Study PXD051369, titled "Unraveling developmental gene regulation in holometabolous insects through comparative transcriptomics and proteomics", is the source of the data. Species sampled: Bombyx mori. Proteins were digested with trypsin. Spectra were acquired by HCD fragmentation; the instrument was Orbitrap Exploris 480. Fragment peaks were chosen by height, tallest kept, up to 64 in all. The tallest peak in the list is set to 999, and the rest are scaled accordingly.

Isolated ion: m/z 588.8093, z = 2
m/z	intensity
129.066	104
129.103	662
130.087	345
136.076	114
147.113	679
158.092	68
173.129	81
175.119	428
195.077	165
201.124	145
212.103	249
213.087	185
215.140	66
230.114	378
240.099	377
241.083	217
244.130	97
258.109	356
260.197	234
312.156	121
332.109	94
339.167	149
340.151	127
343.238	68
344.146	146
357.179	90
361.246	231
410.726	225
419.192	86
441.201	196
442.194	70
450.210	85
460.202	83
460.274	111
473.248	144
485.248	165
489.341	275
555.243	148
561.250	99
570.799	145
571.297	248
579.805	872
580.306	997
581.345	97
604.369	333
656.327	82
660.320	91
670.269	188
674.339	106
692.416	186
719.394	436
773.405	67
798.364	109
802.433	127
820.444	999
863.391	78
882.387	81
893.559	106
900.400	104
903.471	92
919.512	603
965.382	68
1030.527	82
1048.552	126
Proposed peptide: QEVTDDKTLK - almost certain
Mods: none | Precursor error: +0.6 ppm | Matched intensity: 73% | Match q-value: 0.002 | Peptide ends: one end was not made by the enzyme
Labelled peaks:
- y1 +K, 147.113
- y2 +L, 260.197
- y3 +T, 361.246
- y4 +K, 489.341
- y5 +D, 604.369
- y6 +D, 719.394
- y7 +T, 820.444
- y7^2, 410.726
- y8 +V, 919.512
- y9 +E, 1048.552
- b2 +QE, 258.109
- b3 +V, 357.179
- y1-H2O, 129.103
- y1-NH3, 130.087
- y3-H2O, 343.238
- y7-H2O, 802.433
- b2-H2O, 240.099
- b2-NH3, 241.083
- b3-H2O, 339.167
- b3-NH3, 340.151
- b4-NH3, 441.201
- b5-H2O, 555.243
- b6-H2O, 670.269
- b7-H2O, 798.364
- b8-NH3, 900.400
- b8-H2O^2, 450.210
- a2, 230.114
- precursor-H2O^2, 579.805
- internal VT-CO, 173.129
- internal VT, 201.124
- internal TL, 215.140
- internal DK, 244.130
- internal TDD, 332.109
- internal TDDK, 460.202
- precursor-H2O^2+i, 580.306